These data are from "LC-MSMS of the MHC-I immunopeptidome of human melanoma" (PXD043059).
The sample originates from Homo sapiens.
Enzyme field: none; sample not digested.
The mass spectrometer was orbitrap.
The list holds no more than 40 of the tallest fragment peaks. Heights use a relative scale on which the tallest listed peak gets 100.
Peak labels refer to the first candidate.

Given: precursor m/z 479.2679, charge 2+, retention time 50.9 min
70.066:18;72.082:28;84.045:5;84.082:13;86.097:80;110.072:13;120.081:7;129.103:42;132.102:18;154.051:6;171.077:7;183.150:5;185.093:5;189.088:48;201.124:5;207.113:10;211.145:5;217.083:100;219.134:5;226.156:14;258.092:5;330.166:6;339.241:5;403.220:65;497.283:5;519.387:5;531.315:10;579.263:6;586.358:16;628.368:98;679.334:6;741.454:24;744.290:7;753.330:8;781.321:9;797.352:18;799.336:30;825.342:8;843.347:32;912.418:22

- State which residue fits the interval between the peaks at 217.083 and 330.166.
  Gap 113.083: leucine or isoleucine (L/I), residue mass 113.084.

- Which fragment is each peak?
  y1 +I 132.10
y2 +S 219.13
y4 +PS 403.22
y5 +K 531.32
y6 +P 628.37
y7 +L 741.45
b2 +SE 217.08
b3 +L 330.17
y2-18 201.12
a2 189.09
internal LP-28 183.15
internal PS 185.09
internal LP 211.15
internal PK 226.16
internal LPK 339.24
Imm-P 70.07
Imm-E-18 84.05
Imm-K-17 84.08
Imm-L/I 86.10

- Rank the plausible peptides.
    SELPKPSSI (prob. 99%)

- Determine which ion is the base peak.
  You are looking at b2 at m/z 217.083, which corresponds to the first 2 residues (SE), charge 1+.

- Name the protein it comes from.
  DNA repair-scaffolding protein (SPIDR, Q14159), residues 171 to 179.

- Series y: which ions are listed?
  y1, y2, y4, y5, y6 and y7.

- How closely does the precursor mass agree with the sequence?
  Since the calculated m/z is 479.2662, the error works out to +3.5 ppm.